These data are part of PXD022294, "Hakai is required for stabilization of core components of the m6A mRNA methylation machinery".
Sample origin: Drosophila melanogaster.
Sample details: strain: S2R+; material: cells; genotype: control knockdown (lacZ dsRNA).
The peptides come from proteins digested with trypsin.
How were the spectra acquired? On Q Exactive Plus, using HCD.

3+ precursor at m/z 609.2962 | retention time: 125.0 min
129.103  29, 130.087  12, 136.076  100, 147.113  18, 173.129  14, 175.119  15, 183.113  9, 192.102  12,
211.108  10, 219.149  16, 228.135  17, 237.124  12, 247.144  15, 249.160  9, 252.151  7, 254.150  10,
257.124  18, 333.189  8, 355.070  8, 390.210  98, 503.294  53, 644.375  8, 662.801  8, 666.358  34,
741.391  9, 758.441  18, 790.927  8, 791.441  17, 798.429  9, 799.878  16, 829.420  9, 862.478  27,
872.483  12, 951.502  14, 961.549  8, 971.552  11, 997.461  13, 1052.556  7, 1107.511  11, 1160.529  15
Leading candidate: LNSFEKDYYYIGASR (confidence 0.99)
Mods: none
Elemental formula: C84H120N20O26
Calculated mass: 1824.8683 Da
Share of listed intensity explained: 55%
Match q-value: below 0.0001
Fragment ions: immonium Y (136.076), y4+ (390.210), y5+ (503.294), y6+ (666.358), b2+ (228.135), y13++ (799.878), b9+ (1160.529), y1+ (175.119), b8+ (997.461), y9+ (1107.511), b2-NH3+ (211.108), y7+ (829.420), y3+ (333.189), y5++ (252.151)